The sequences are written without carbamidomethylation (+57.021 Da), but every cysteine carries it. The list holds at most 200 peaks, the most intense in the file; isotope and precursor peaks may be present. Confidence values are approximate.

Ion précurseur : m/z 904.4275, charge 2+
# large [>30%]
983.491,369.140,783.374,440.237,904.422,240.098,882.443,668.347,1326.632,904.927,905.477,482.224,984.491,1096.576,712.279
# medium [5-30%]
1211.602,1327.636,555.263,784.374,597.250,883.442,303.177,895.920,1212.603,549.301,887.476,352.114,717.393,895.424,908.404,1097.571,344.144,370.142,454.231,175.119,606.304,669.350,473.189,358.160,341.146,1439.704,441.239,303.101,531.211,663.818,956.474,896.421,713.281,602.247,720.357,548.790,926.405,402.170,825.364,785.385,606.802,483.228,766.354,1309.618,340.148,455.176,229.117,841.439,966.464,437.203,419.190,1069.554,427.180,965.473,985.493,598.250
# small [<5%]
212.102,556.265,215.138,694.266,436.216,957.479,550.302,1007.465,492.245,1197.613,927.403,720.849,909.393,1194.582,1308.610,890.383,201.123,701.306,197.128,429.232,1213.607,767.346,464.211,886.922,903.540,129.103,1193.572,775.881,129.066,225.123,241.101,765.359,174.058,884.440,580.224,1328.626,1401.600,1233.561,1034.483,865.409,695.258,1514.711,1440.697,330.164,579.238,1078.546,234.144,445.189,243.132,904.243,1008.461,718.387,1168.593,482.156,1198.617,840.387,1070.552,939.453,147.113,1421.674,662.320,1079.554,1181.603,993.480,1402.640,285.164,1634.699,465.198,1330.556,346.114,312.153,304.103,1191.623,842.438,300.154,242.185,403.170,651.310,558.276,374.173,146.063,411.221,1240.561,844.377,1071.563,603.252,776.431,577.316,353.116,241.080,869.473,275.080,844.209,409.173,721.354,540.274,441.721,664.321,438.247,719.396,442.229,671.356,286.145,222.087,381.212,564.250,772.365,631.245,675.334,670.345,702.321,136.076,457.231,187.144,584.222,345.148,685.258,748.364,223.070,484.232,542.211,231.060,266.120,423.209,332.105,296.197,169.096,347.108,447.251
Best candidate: (-17.03)-QQELDDLTVDLDHQR
Confidence: confident, 99%
Elemental formula: C75H118N22O30
Intensity explained: 81%
Bond coverage: 13 of 14
Taxon: Homo sapiens
Order not shown by the fragments: Q1-Q2
Fragment annotation: y1 at 175.119; y2 at 303.177; y3 at 440.237; y4 at 555.263; y5 at 668.347; y6 at 783.374; y7 at 882.443; y7(2+) at 441.721; y8 at 983.491; y8(2+) at 492.245; y9 at 1096.576; y9(2+) at 548.790; y10 at 1211.602; y10(2+) at 606.304; y11 at 1326.632; y11(2+) at 663.818; y12 at 1439.704; y12(2+) at 720.357; b2 at 240.098; b3 at 369.140; b4 at 482.224; b5 at 597.250; b6 at 712.279; b7 at 825.364; b8 at 926.405; y3-17 at 423.209; y6-18 at 765.359; y6-17 at 766.354; y7-17 at 865.409; y8-18 at 965.473; y8-17 at 966.464; y9-17(2+) at 540.274; y10-17 at 1194.582; y11-18 at 1308.610; y13-18(2+) at 775.881; b2-18 at 222.087; b2-17 at 223.070; b3-17 at 352.114; b4-18 at 464.211; b4-17 at 465.198; b5-18 at 579.238; b5-17 at 580.224; b6-18 at 694.266; b6-17 at 695.258; b8-18 at 908.404; b9-18 at 1007.465; a2 at 212.102; a3 at 341.146; a4 at 454.231; p-18(2+) at 895.424; p-17(2+) at 895.920; p(2+) at 904.422; LT-28 internal at 187.144; LT-18 internal at 197.128; TV internal at 201.123; LT internal at 215.138; EL-18 internal at 225.123; LD internal at 229.117; DD internal at 231.060; EL internal at 243.132; DLT-18 internal at 312.153; DLT internal at 330.164; ELD-18 internal at 340.148; LDD internal at 344.144; ELD internal at 358.160; DLTV internal at 429.232; LDDL internal at 457.231; ELDD internal at 473.189; b2 M+1 at 241.101; LDD internal M+1 at 345.148; b3-17 M+1 at 353.116; b3 M+1 at 370.142; y3 M+1 at 441.239; b4 M+1 at 483.228; b4 M+2 at 484.232; y4 M+1 at 556.265; b5 M+1 at 598.250; y10(2+) M+1 at 606.802; y11(2+) M+1 at 664.321; y5 M+1 at 669.350; b6 M+1 at 713.281; y6 M+1 at 784.374; y6 M+2 at 785.385; y7 M+1 at 883.442; y7 M+2 at 884.440; p-17(2+) M+1 at 896.421; p(2+) M+1 at 904.927; b8 M+1 at 927.403; y8 M+1 at 984.491; y8 M+2 at 985.493; b9-18 M+1 at 1008.461; y9 M+1 at 1097.571; y10 M+1 at 1212.603; y10 M+2 at 1213.607; y11-18 M+1 at 1309.618; y11 M+1 at 1327.636; y12 M+1 at 1440.697

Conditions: Taxon: Homo sapiens. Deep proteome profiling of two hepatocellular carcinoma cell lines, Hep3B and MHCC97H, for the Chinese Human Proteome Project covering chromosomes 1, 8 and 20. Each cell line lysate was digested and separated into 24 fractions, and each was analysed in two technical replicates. Conditions of this sample: run type: fraction series; strain: Hep3B; material: cells; health: hepatocellular carcinoma; method: Q Exactive, data-dependent LC-MS/MS; fraction: fraction 20. The peptide ions were fragmented by HCD.